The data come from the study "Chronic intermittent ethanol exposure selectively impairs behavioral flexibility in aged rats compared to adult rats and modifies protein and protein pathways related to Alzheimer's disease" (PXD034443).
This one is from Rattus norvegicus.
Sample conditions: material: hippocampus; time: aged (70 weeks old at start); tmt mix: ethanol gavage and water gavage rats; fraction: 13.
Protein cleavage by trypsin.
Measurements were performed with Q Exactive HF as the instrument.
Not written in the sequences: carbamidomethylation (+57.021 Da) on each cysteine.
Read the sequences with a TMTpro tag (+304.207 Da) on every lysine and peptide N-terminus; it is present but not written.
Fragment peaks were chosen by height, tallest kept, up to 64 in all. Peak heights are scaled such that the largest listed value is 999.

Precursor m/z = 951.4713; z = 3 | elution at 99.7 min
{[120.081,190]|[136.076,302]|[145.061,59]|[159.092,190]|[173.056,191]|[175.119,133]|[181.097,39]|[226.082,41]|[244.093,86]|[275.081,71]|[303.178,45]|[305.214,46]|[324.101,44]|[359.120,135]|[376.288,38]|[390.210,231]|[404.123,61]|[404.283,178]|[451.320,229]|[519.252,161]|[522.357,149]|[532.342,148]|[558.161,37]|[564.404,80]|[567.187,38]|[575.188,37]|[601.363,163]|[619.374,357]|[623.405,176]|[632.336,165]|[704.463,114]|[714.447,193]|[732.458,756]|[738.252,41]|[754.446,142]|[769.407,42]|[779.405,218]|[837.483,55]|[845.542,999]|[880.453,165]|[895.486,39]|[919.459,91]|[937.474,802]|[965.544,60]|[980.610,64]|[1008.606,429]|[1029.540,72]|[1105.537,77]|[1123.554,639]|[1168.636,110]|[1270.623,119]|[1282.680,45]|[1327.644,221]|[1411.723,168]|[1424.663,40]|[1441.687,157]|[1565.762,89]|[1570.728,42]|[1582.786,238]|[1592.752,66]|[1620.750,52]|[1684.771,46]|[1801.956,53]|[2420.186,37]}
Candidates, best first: {"VQSLLYCNENGFWGTFLESQR": "99%"}
Modified residues: only the fixed ones
Molecular formula: C122[13C]7H191N31[15N]2O38S
Precursor mass error: -0.1 ppm
Share of listed intensity explained: 83%
Bonds covered: 20 of 20
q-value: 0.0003
From protein: BMP/retinoic acid-inducible neural-specific protein 1 (Brinp1, Q925T8)
Protein's organism: Rattus norvegicus
Measured neutral mass: 2851.392 Da
Residues whose order the peaks leave open: none
Interpreted peaks: 175.119 y1 | 303.178 y2 | 390.210 y3 | 519.252 y4 | 632.336 y5 | 779.405 y6 | 880.453 y7 | 937.474 y8 | 1123.554 y9 | 1270.623 y10 | 1327.644 y11 | 1441.687 y12 | 1570.728 y13 | 1684.771 y14 | 404.283 b1 | 532.342 b2 | 619.374 b3 | 732.458 b4 | 845.542 b5 | 1008.606 b6 | 1168.636 b7 | 1282.680 b8 | 1411.723 b9 | 1582.786 b11 | 919.459 y8-H2O | 1105.537 y9-H2O | 1424.663 y12-NH3 | 601.363 b3-H2O | 714.447 b4-H2O | 1565.762 b11-NH3 | 376.288 a1 | 704.463 a4 | 980.610 a6 | 226.082 NE-H2O internal | 244.093 NE internal | 275.081 CN internal | 324.101 YC internal | 404.123 CNE internal | 567.187 YCNE internal | 120.081 imm F | 136.076 imm Y | 159.092 imm W | 305.214 whole tag